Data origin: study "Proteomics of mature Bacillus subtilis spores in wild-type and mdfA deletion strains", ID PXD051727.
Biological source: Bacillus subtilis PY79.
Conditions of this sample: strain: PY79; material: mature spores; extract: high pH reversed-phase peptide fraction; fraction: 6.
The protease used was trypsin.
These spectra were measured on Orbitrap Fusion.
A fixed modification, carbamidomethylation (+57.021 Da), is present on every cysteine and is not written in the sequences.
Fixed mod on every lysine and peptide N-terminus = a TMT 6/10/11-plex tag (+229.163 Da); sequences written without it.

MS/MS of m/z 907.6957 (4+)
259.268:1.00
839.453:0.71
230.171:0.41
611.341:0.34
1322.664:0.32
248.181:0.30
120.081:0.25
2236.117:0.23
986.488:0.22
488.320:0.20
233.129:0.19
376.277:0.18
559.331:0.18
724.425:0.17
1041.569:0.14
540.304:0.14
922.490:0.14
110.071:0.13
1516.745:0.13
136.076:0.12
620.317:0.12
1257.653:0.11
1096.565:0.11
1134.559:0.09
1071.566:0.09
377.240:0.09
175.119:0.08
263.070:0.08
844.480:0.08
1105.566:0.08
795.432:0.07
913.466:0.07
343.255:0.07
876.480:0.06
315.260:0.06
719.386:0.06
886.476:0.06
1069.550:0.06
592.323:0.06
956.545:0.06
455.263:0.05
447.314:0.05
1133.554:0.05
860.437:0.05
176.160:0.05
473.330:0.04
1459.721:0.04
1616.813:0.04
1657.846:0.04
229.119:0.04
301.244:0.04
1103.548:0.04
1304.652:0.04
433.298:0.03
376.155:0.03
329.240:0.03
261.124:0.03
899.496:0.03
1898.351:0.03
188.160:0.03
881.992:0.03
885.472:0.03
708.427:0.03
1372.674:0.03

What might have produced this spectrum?
- FYALDM[Oxidation]FPYPSGAGLHVGHPEGYTATDILSR (secure)

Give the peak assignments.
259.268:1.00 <unknown>
839.453:0.71 <b5>
230.171:0.41 <intact tag>
611.341:0.34 <b3>
1322.664:0.32 <y12>
248.181:0.30 <unknown>
120.081:0.25 <imm(F)>
2236.117:0.23 <unknown>
986.488:0.22 <b6>
488.320:0.20 <y4>
233.129:0.19 <internal PY-CO>
376.277:0.18 <unknown>
559.331:0.18 <unknown>
724.425:0.17 <b4>
1041.569:0.14 <unknown>
540.304:0.14 <b2>
922.490:0.14 <b6-CH4SO>
110.071:0.13 <imm(H)>
1516.745:0.13 <y14>
136.076:0.12 <imm(Y)>
620.317:0.12 <unknown>
1257.653:0.11 <unknown>
1096.565:0.11 <y10>
1134.559:0.09 <unknown>
1071.566:0.09 <unknown>
377.240:0.09 <b1>
175.119:0.08 <y1>
263.070:0.08 <internal DM[Oxidation]>
844.480:0.08 <unknown>
1105.566:0.08 <a7>
795.432:0.07 <unknown>
913.466:0.07 <unknown>
343.255:0.07 <unknown>
876.480:0.06 <y8>
315.260:0.06 <unknown>
719.386:0.06 <unknown>
886.476:0.06 <unknown>
1069.550:0.06 <unknown>
592.323:0.06 <unknown>
956.545:0.06 <unknown>
455.263:0.05 <unknown>
447.314:0.05 <unknown>
1133.554:0.05 <b7>
860.437:0.05 <unknown>
176.160:0.05 <unknown>
473.330:0.04 <unknown>
1459.721:0.04 <y13>
1616.813:0.04 <unknown>
1657.846:0.04 <unknown>
229.119:0.04 <internal LD>
301.244:0.04 <unknown>
1103.548:0.04 <unknown>
1304.652:0.04 <y12-H2O>
433.298:0.03 <unknown>
376.155:0.03 <internal LDM[Oxidation]>
329.240:0.03 <unknown>
261.124:0.03 <internal PY>
899.496:0.03 <unknown>
1898.351:0.03 <unknown>
188.160:0.03 <unknown>
881.992:0.03 <unknown>
885.472:0.03 <unknown>
708.427:0.03 <unknown>
1372.674:0.03 <unknown>

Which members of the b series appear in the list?
b1, b2, b3, b4, b5, b6 and b7.